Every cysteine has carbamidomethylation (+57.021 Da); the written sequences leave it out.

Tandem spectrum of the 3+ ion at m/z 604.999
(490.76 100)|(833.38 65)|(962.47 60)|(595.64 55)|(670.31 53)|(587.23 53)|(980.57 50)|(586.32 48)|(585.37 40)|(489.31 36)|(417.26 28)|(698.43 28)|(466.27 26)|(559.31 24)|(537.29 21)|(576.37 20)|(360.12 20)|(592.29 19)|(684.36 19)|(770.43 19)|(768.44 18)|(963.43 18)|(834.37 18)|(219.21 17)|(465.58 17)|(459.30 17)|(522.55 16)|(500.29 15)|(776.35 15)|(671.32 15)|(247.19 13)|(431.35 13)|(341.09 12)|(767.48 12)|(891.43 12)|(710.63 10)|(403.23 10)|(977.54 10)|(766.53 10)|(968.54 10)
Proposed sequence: HSQFIGYPITLYLEK(+4) - moderate, 65%; or HSQFLGYPITLYLEK(+4) - very weak, 30%
Annotated peaks for the leading candidate:
m/z 490.76: y8^2
m/z 833.38: b7
m/z 670.31: b6
m/z 980.57: y8
m/z 417.26: b7^2
m/z 770.43: y6
m/z 834.37: b7 13C
m/z 465.58: b8^2
m/z 522.55: b9^2
m/z 500.29: b4
m/z 671.32: b6 13C
m/z 767.48: b13^2

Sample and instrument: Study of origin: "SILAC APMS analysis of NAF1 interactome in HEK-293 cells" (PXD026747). The sample was taken from Homo sapiens. SILAC (light/medium/heavy) GFP-Trap IP, SDS-PAGE, ten gel slices, in-gel trypsin digestion, nanoLC on LTQ Orbitrap Elite, CID in ion trap. enzyme=trypsin. Acquisition instrument: LTQ Orbitrap Elite. The fragment scans are low resolution (about ±0.5 m/z).